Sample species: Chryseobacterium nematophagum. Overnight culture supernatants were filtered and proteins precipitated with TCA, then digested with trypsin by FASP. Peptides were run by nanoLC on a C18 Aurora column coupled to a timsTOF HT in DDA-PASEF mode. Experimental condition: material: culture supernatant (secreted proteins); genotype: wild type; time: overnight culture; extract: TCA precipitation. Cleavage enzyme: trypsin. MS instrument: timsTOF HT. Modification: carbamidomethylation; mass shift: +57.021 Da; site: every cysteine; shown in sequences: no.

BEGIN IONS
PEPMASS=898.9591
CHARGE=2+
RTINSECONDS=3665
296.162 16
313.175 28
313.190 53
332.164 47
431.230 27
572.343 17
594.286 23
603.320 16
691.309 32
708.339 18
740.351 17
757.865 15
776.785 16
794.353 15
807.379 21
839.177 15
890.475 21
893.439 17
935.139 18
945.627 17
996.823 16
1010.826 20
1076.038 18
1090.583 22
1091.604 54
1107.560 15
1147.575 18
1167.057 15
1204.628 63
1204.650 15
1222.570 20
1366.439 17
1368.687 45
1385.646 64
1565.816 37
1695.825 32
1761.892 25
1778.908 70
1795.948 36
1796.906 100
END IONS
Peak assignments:
- y9, 1107.560
- y10, 1222.570
- y11, 1385.646
- b3, 313.190
- b3-NH3, 296.162
- precursor, 1796.906
Matches:
1) QLAVYN[+0.9840]GTVWSFWKP (prob. 70%)
Precursor neutral mass: 1795.904 Da